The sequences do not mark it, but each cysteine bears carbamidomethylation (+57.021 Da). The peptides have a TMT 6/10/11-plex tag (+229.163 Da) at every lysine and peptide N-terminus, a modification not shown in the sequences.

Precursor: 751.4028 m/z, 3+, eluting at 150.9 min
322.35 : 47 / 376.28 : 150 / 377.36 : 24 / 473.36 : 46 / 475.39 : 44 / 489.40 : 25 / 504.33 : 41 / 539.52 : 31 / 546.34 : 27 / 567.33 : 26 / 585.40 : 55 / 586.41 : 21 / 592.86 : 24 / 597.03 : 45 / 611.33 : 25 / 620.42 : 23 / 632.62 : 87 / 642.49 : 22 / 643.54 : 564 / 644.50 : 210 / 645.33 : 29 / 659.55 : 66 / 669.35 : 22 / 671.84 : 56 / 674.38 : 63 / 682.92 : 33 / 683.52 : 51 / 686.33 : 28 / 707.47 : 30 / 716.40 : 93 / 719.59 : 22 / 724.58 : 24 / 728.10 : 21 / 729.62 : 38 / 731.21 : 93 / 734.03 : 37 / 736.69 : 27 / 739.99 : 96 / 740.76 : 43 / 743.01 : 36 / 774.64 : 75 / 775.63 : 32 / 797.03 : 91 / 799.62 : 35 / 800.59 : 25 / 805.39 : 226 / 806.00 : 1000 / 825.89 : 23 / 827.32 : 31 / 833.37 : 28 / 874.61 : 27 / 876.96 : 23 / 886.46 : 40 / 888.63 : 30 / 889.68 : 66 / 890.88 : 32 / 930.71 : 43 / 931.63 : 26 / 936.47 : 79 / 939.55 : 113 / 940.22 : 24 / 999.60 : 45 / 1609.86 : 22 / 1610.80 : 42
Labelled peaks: y4^2+ at 322.35; y1 at 376.28; y1 13C at 377.36; y2 at 475.39; b8^2+ at 539.52; y3 at 546.34; b4-H2O at 567.33; b4 at 585.40; b4 13C at 586.41; b9^2+ at 597.03; b10^2+ at 632.62; y4 at 643.54; y4 13C at 644.50; b5-NH3 at 669.35; b11^2+ at 682.92; b5 at 686.33; b12-H2O^2+ at 731.21; b12^2+ at 739.99; y5 at 774.64; y5 13C at 775.63; b6 at 799.62; b13^2+ at 805.39; y6 at 888.63; b15^2+ at 889.68; b13 at 1609.86
Candidate: GQAVTLMM(ox)DATNMPAVK, 0.75 / GQAVTLM(ox)MDATNMPAVK, 0.25
Precursor neutral mass: 2251.187 Da

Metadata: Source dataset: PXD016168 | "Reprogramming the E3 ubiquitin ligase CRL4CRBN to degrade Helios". The biological material was derived from Homo sapiens. Recorded for this sample: run type: fraction series; strain: Jurkat; material: cells; health: T-cell acute lymphoblastic leukemia cell line; time: 4 hours; tmt channels: vehicle (DMSO) x3, ALV1 1 µM, ALV2 1 µM; fraction: 11. The protein sample was treated with trypsin for digestion. Fragmentation by CID; spectra measured on Orbitrap Fusion Lumos. The fragment scans are low resolution (about ±0.5 m/z).